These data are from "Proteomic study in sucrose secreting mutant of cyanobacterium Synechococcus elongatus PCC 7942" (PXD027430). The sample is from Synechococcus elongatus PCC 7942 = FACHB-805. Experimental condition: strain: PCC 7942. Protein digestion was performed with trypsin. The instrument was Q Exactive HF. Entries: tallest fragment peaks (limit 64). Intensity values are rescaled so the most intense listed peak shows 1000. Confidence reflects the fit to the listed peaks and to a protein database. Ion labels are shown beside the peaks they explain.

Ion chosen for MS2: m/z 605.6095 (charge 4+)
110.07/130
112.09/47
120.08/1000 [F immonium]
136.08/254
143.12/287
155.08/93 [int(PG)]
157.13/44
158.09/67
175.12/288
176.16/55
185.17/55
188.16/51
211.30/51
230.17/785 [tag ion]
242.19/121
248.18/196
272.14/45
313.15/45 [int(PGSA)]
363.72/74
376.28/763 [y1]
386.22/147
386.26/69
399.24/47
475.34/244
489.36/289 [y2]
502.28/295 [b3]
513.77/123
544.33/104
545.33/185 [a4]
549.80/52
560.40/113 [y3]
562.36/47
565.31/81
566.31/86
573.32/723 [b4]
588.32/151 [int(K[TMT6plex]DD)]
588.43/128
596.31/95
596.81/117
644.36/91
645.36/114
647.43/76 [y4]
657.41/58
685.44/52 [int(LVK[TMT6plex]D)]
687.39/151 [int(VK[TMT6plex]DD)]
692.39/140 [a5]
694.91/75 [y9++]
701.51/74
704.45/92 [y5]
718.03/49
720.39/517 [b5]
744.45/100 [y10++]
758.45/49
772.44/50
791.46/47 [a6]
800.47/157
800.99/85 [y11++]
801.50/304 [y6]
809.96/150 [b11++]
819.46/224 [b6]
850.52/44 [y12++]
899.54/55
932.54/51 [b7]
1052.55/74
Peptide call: [TMT6plex]-GTNAFVLVK[TMT6plex]DDPGSAIK[TMT6plex], probability 0.99
Elemental formula: C101[13C]12H186N23[15N]3O31; Monoisotopic mass: 2418.4091 Da; Precursor mass error: -0.1 ppm; Share of listed intensity explained: 63%; Cleavages seen: 12 of 16; Neutral mass: 2418.409 Da; Order not shown by the fragments: G1-N3, K9-D11